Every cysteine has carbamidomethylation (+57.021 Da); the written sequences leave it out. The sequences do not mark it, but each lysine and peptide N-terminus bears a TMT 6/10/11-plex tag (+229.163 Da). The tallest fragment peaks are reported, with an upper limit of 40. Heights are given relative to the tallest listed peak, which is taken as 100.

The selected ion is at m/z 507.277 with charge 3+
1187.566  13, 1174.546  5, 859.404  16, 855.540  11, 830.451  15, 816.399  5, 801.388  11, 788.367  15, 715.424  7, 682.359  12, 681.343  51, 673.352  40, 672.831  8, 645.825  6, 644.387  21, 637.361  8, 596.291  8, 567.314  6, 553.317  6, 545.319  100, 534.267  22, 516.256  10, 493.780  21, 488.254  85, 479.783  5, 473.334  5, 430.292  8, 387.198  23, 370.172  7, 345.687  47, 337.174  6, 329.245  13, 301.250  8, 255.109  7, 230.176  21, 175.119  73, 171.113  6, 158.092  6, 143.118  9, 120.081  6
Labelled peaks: imm. F (120.081), internal VA-CO (143.118), y1-NH3 (158.092), internal VA (171.113), y1 (175.119), b1 (329.245), y5-NH3²⁺ (337.174), y5²⁺ (345.687), y3-NH3 (370.172), y3 (387.198), b2 (430.292), y8²⁺ (488.254), b7²⁺ (493.780), y4-H2O (516.256), y4 (534.267), b3 (545.319), b8²⁺ (567.314), y10²⁺ (596.291), b4 (644.387), b10²⁺ (673.352), b5 (715.424), y6-NH3 (788.367), b6 (830.451), y7-NH3 (859.404), y10-NH3 (1174.546)
Proposed peptides: {"VTDVADRFPDR": "99%"}
PTMs: only the fixed ones; Calculated monoisotopic mass: 1518.7993 Da; Matched intensity: 76%; Source protein: Glycerophosphodiester phosphodiesterase, periplasmic (glpQ, P09394); Species: Escherichia coli; Order not fixed by the main ion series: P9-D10

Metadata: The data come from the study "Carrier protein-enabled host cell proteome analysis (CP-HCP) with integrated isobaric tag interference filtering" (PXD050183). Species: Escherichia coli. Digest: trypsin. Spectra were acquired by HCD fragmentation; the instrument was Orbitrap Fusion.